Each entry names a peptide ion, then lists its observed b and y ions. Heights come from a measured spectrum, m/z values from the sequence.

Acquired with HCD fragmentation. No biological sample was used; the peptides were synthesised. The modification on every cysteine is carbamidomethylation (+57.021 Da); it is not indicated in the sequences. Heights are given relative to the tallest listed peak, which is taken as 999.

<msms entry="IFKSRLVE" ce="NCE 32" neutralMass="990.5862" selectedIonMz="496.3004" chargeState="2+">
<masses>148.0604 247.1288 261.1598 316.6976 366.2242 373.2396 422.7738 439.7584 516.3140 603.3461 632.3879 731.4410 745.4719 844.5403 878.5094</masses>
<heights>60 20 70 10 200 30 30 320 40 480 20 999 30 30 509</heights>
<ann>"y1" "y2" "b2" "b5²⁺" "y6²⁺" "b6²⁺" "b7²⁺" "y7²⁺" "y4" "y5" "b5" "y6" "b6" "b7" "y7"</ann>
</msms>

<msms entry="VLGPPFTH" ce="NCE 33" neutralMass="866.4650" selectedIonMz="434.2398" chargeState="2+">
<masses>156.0768 213.1598 257.1244 270.1812 299.6528 328.1635 404.1928 501.2456 598.2984 655.3198 768.4039</masses>
<heights>430 370 579 70 420 40 90 859 529 999 190</heights>
<ann>"y1" "b2" "y2" "b3" "y5²⁺" "y6²⁺" "y3" "y4" "y5" "y6" "y7"</ann>
</msms>

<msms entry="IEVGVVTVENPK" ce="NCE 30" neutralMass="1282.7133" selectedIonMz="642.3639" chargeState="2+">
<masses>243.1339 244.1656 342.2024 358.2085 393.7214 399.2238 487.2511 498.2922 521.3006 586.3195 687.3672 786.4356 885.5040 942.5255 1041.5939 1170.6365</masses>
<heights>999 120 100 130 10 160 120 90 20 140 430 649 150 519 420 60</heights>
<ann>"b2" "y2" "b3" "y3" "y7²⁺" "b4" "y4" "b5" "y10²⁺" "y5" "y6" "y7" "y8" "y9" "y10" "y11"</ann>
</msms>

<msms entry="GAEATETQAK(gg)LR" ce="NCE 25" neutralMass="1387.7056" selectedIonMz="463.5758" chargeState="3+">
<masses>129.0659 175.1190 258.1085 265.6741 288.2030 301.1927 329.1456 365.2219 415.7458 430.1932 480.2671 530.3409 530.7909 559.2358 566.3094 601.3780 630.8307 660.2835 729.4366 788.3421 830.4843 959.5269 1060.5746</masses>
<heights>709 180 280 60 360 120 80 70 370 40 180 509 609 30 629 999 490 50 480 10 609 190 70</heights>
<ann>"b2" "y1" "b3" "y3²⁺" "y2" "y4²⁺" "b4" "y5²⁺" "y6²⁺" "b5" "y7²⁺" "y3" "y8²⁺" "b6" "y9²⁺" "y4" "y10²⁺" "b7" "y5" "b8" "y6" "y7" "y8"</ann>
</msms>

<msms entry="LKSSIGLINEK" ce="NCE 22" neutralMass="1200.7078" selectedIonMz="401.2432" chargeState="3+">
<masses>147.1128 252.1448 265.1708 276.1554 308.6869 337.1976 350.2236 390.1983 393.7396 416.2504 503.2824 529.3344 544.8192 586.3559 616.3665 673.3879 699.4399</masses>
<heights>30 160 20 60 110 80 40 440 20 100 999 80 130 310 160 549 160</heights>
<ann>"y1" "y4²⁺" "b5²⁺" "y2" "y5²⁺" "y6²⁺" "b7²⁺" "y3" "y7²⁺" "b4" "y4" "b5" "y10²⁺" "b6" "y5" "y6" "b7"</ann>
</msms>

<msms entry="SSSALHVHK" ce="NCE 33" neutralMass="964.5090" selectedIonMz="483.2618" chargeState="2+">
<masses>147.1128 175.0713 260.6532 262.1034 284.1717 317.1952 333.1405 352.7137 383.2401 396.2298 410.2090 439.7458 446.2245 520.2991 583.2834 633.3831 682.3519 704.4202 791.4523 819.4108 878.4843</masses>
<heights>999 639 50 100 969 170 200 210 519 549 90 310 100 769 430 639 310 569 969 190 150</heights>
<ann>"y1" "b2" "y4²⁺" "b3" "y2" "y5²⁺" "b4" "y6²⁺" "y3" "y7²⁺" "b8²⁺" "y8²⁺" "b5" "y4" "b6" "y5" "b7" "y6" "y7" "b8" "y8"</ann>
</msms>

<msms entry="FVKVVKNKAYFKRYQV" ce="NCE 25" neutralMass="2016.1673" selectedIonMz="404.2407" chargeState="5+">
<masses>118.0863 247.1441 315.2078 338.8868 358.8625 393.2412 420.7400 439.5752 474.3075 482.2735 502.2716 515.2963 537.7902 548.3191 565.3093 589.3582 591.0175 591.3505 601.8376 658.8591 693.4042 722.9066 772.4408</masses>
<heights>538 230 38 230 77 77 230 154 230 653 461 615 307 999 77 77 768 577 115 192 77 307 154</heights>
<ann>"y1" "b2" "b8³⁺" "b9³⁺" "y8³⁺" "b10³⁺" "y6²⁺" "y10³⁺" "b4" "y11³⁺" "y7²⁺" "y12³⁺" "y8²⁺" "y13³⁺" "y4" "b10²⁺" "y14³⁺" "b14³⁺" "y9²⁺" "y10²⁺" "y5" "y11²⁺" "y12²⁺"</ann>
</msms>

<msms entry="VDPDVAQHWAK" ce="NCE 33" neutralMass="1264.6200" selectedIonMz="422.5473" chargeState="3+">
<masses>147.1128 215.1026 218.1499 271.1477 312.1554 335.1770 370.6956 404.2292 420.2298 427.1823 477.7432 526.2696 541.2881 583.7831 669.3467 740.3839 839.4523 954.4792</masses>
<heights>549 999 390 50 410 30 150 529 200 60 200 529 539 20 230 749 420 490</heights>
<ann>"y1" "b2" "y2" "y4²⁺" "b3" "y5²⁺" "y6²⁺" "y3" "y7²⁺" "b4" "y8²⁺" "y9²⁺" "y4" "y10²⁺" "y5" "y6" "y7" "y8"</ann>
</msms>

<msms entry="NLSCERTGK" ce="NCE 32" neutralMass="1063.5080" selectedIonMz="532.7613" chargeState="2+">
<masses>147.1128 204.1343 228.1343 305.1819 315.1663 375.6818 419.1978 461.2831 475.7398 590.3256 750.3563 837.3883 861.3883 918.4098 950.4724</masses>
<heights>50 30 250 20 40 30 230 60 170 70 240 999 10 20 30</heights>
<ann>"y1" "y2" "b2" "y3" "b3" "y6²⁺" "y7²⁺" "y4" "y8²⁺" "y5" "y6" "y7" "b7" "b8" "y8"</ann>
</msms>

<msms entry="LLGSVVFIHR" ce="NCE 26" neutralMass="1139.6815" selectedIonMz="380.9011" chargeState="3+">
<masses>156.5926 175.1190 227.1754 286.6688 312.1779 336.2030 385.7372 425.2619 429.2532 457.7640 470.2973 514.3060 572.3303 671.3987 770.4672 857.4992 914.5207</masses>
<heights>10 160 130 60 230 160 70 350 50 170 10 50 999 719 100 50 80</heights>
<ann>"y2²⁺" "y1" "b2" "y4²⁺" "y2" "y5²⁺" "y6²⁺" "y3" "y7²⁺" "y8²⁺" "b5" "y9²⁺" "y4" "y5" "y6" "y7" "y8"</ann>
</msms>

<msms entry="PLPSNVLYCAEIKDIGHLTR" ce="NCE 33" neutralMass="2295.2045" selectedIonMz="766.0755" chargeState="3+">
<masses>175.1190 211.1441 276.1666 389.2507 526.3096 526.8142 583.3311 626.8541 696.4152 706.8694 788.4011 811.4421 844.9431 884.4876 894.4773 951.4987 995.0148 1043.5411 1052.6211 1181.6637 1252.7008 1412.7314 1575.7948 1688.8789</masses>
<heights>390 649 250 180 120 70 340 50 589 310 709 480 759 190 250 270 599 999 300 240 360 380 440 150</heights>
<ann>"y1" "b2" "y2" "y3" "y4" "y9²⁺" "y5" "y11²⁺" "y6" "y12²⁺" "y13²⁺" "y7" "y14²⁺" "b8" "y15²⁺" "y16²⁺" "y17²⁺" "y18²⁺" "y9" "y10" "y11" "y12" "y13" "y14"</ann>
</msms>

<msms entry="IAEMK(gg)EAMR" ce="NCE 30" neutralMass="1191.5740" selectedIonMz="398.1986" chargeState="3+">
<masses>175.1190 185.1284 306.1594 314.1711 374.6922 377.1966 440.2124 445.2115 504.7337 506.2391 540.2523 748.3770 879.4175 1008.4601</masses>
<heights>270 300 240 140 100 609 270 20 10 999 70 330 280 20</heights>
<ann>"y1" "b2" "y2" "b3" "y5²⁺" "y3" "y6²⁺" "b4" "y7²⁺" "y4" "y8²⁺" "y5" "y6" "y7"</ann>
</msms>

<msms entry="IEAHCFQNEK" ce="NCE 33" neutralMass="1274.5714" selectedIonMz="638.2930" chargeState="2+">
<masses>147.1128 243.1339 276.1554 314.1711 390.1983 443.6974 451.2299 481.7111 517.2296 518.2569 565.2402 581.7509 611.2606 665.3253 758.3290 825.3560 886.3876 962.4149 1000.4305 1033.4520 1129.4731 1162.4946</masses>
<heights>280 549 140 60 260 40 200 909 709 110 50 310 210 340 140 999 160 400 120 460 110 100</heights>
<ann>"y1" "b2" "y2" "b3" "y3" "b7²⁺" "b4" "y7²⁺" "y8²⁺" "y4" "b9²⁺" "y9²⁺" "b5" "y5" "b6" "y6" "b7" "y7" "b8" "y8" "b9" "y9"</ann>
</msms>

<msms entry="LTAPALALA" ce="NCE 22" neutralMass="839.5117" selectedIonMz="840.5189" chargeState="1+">
<masses>383.2289 387.2602 454.2660 555.3501 567.3501 626.3872 638.3872 751.4713</masses>
<heights>10 20 150 999 470 270 899 749</heights>
<ann>"b4" "y4" "b5" "y6" "b6" "y7" "b7" "b8"</ann>
</msms>